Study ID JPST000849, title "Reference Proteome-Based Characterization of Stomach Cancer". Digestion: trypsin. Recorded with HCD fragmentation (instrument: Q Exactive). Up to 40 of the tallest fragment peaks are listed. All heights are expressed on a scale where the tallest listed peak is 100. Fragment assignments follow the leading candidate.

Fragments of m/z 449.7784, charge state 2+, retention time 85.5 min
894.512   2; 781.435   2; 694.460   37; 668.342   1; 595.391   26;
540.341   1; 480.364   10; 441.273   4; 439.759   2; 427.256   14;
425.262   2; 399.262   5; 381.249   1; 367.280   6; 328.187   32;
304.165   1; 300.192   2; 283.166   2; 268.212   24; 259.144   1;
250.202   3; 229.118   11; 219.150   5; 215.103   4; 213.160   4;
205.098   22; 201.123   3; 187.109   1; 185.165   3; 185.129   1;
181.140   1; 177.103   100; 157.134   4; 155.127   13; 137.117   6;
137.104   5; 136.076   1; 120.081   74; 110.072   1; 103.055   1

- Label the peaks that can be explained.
  155.127 (y1 +K[+8.0142]), 268.212 (y2 +I), 367.280 (y3 +V), 480.364 (y4 +L), 595.391 (y5 +D), 694.460 (y6 +V), 205.098 (b2 +GF), 304.165 (b3 +V), 137.117 (y1-H2O), 250.202 (y2-H2O), 177.103 (a2), 185.165 (internal-LV-CO), 187.109 (internal-VD-CO), 201.123 (internal-DL-CO), 213.160 (internal-LV), 215.103 (internal-VD), 229.118 (internal-DL), 328.187 (internal-VDL), 427.256 (internal-VDLV), 441.273 (internal-DLVI), 120.081 (F immonium)

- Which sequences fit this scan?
  1. GFVDLVIK[+8.0142] [almost certain]

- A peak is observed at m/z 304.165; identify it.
  The peak at m/z 304.165 is assigned to b3, which represents the first 3 residues (GFV), charge 1+.

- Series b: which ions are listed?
  b2 and b3.

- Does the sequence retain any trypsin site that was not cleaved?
  No site was missed.

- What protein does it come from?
  NADH-cytochrome b5 reductase 3 (CYB5R3, P00387), residues 104 to 111.